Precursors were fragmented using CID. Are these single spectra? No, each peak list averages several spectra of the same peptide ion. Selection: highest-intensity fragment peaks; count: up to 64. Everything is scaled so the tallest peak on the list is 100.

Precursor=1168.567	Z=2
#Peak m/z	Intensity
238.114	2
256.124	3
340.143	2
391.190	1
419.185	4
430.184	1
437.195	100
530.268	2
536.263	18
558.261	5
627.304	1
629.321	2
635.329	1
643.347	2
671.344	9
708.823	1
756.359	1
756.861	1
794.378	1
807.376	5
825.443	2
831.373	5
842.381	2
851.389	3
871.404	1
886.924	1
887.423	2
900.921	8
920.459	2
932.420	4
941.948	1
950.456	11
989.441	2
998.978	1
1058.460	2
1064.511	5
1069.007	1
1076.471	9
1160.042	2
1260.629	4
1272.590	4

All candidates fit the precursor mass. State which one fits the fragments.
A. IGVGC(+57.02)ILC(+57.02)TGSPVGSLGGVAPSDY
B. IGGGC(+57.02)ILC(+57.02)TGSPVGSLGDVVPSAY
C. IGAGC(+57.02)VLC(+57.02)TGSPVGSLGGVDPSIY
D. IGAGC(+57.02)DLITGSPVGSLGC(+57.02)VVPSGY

Option: B; peptide: IGGGC(+57.02)ILC(+57.02)TGSPVGSLGDVVPSAY.

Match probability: 99%
Marked peaks:
238.114,int. PSA-H2O
256.124,int. PSA
340.143,y(3)
419.185,y(4)-H2O
437.195,y(4)
530.268,a(6)
536.263,y(5)
558.261,b(6)
635.329,y(6)
643.347,a(7)
671.344,b(7)
807.376,y(8)
831.373,b(8)
920.459,y(9)
932.420,b(9)
989.441,b(10)
1058.460,b(11)-H2O
1064.511,y(11)
1076.471,b(11)
1160.042,precursor-NH3^2+
1260.629,y(13)
1272.590,b(13)